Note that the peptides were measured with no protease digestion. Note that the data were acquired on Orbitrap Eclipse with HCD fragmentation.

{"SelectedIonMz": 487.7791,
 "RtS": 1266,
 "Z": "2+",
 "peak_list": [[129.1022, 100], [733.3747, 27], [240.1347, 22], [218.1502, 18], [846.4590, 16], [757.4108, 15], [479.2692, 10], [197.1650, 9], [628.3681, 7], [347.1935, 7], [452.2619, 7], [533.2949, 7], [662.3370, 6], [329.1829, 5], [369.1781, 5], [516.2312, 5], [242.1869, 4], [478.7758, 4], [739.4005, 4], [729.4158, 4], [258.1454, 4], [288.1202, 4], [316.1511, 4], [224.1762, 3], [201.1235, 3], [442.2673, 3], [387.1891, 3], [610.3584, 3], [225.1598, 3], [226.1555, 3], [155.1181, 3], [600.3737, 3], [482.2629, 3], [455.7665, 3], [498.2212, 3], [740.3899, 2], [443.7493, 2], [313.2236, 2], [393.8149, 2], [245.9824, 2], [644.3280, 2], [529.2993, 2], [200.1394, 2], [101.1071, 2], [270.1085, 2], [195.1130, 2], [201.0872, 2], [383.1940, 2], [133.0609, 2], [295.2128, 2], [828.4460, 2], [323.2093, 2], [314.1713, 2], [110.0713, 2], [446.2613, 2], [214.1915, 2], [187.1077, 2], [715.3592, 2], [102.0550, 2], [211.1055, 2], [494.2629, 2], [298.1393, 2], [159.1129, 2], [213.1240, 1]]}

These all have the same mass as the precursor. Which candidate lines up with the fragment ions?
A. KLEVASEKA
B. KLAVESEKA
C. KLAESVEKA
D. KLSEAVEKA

C (KLAESVEKA).

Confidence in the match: 0.99
Annotation: 218.1502 = y(2), 347.1935 = y(3), 446.2613 = y(4), 533.2949 = y(5), 662.3370 = y(6), 733.3747 = y(7), 846.4590 = y(8), 242.1869 = b(2), 313.2236 = b(3), 442.2673 = b(4), 529.2993 = b(5), 628.3681 = b(6), 757.4108 = b(7), 200.1394 = y(2)-H2O, 201.1235 = y(2)-NH3, 329.1829 = y(3)-H2O, 258.1454 = y(5)-H2O(2+), 644.3280 = y(6)-H2O, 715.3592 = y(7)-H2O, 828.4460 = y(8)-H2O, 224.1762 = b(2)-H2O, 225.1598 = b(2)-NH3, 295.2128 = b(3)-H2O, 213.1240 = b(4)-NH3(2+), 610.3584 = b(6)-H2O, 739.4005 = b(7)-H2O, 740.3899 = b(7)-NH3, 101.1071 = a(1), 214.1915 = a(2), 600.3737 = a(6), 729.4158 = a(7), 478.7758 = precursor-H2O(2+), 479.2692 = precursor-NH3(2+), 159.1129 = internal SV-CO, 187.1077 = internal SV, 201.0872 = internal AE, 270.1085 = internal AES-H2O, 288.1202 = internal AES, 298.1393 = internal ESV-H2O, 314.1713 = internal LAE, 316.1511 = internal ESV, 387.1891 = internal AESV, 102.0550 = immonium E